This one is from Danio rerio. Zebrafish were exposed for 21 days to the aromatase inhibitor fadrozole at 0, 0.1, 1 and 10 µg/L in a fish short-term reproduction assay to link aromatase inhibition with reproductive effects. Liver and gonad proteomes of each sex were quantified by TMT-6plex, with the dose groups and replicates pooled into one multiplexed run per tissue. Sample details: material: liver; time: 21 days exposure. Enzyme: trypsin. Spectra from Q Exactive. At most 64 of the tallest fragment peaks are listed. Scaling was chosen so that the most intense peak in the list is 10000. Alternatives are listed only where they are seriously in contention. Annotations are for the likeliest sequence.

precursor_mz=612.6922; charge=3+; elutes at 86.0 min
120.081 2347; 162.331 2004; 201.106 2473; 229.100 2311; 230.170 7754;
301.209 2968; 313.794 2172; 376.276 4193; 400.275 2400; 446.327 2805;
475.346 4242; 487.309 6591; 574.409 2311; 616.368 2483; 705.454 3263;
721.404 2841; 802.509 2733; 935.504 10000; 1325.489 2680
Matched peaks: 376.276 y1 +K(+229.16) | 475.346 y2 +V | 574.409 y3 +V | 705.454 y4 +M | 802.509 y5 +P | 301.209 b1 +(+229.16)-A | 400.275 b2 +V | 487.309 b3 +S | 721.404 b5 +FS | 935.504 b7 +VD | 616.368 b4-H2O | 201.106 internal PM-CO | 229.100 internal PM | 120.081 imm. F | 230.170 cleaved tag
Putative peptide: (+229.16)-AVSFSVDVPMVVK(+229.16) (99%)
Modifications: a TMT 6/10/11-plex tag on the N-terminus and a TMT 6/10/11-plex tag on K13
Molecular formula: C79[13C]8H144N16[15N]2O22S
Monoisotopic mass: 1835.0632 Da
Backbone bonds with an ion: 10 of 12
Protein: aldehyde dehydrogenase (NAD(+)) (aldh2.2, Q6TH48)
Peptide ends: one end was not made by the enzyme